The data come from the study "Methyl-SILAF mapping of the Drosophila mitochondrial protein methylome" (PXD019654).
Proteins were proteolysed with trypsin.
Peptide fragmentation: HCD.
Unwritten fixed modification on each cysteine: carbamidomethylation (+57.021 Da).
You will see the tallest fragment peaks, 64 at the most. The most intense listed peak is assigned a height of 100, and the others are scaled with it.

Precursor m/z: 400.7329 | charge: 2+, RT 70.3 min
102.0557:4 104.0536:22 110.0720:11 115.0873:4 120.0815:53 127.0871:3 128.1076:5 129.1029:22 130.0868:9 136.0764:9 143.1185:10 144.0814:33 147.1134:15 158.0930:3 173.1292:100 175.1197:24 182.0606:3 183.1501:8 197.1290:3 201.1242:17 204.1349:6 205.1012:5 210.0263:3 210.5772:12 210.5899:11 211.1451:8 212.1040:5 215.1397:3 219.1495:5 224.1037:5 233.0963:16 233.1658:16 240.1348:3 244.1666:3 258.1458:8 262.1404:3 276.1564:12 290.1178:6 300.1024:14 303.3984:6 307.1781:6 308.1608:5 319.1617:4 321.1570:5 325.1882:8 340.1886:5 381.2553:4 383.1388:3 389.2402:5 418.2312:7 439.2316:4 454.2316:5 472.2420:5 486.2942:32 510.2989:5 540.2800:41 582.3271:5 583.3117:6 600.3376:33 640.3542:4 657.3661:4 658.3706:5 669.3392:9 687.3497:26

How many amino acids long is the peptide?
Number of residues: 7.

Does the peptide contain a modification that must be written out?
No.

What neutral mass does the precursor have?
Taking the proton mass 1.00728 off the m/z and then multiplying by 2 gives 799.451 Da.

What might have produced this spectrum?
SLNPLEK (confidence 99%)

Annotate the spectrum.
* 102.0557 = E immonium
* 129.1029 = y1-H2O
* 130.0868 = y1-NH3
* 147.1134 = y1
* 173.1292 = a2
* 201.1242 = b2
* 258.1458 = y2-H2O
* 276.1564 = y2
* 325.1882 = internal-LNP
* 340.1886 = internal-PLE
* 389.2402 = y3
* 454.2316 = internal-NPLE
* 486.2942 = y4
* 582.3271 = y5-H2O
* 583.3117 = y5-NH3
* 600.3376 = y5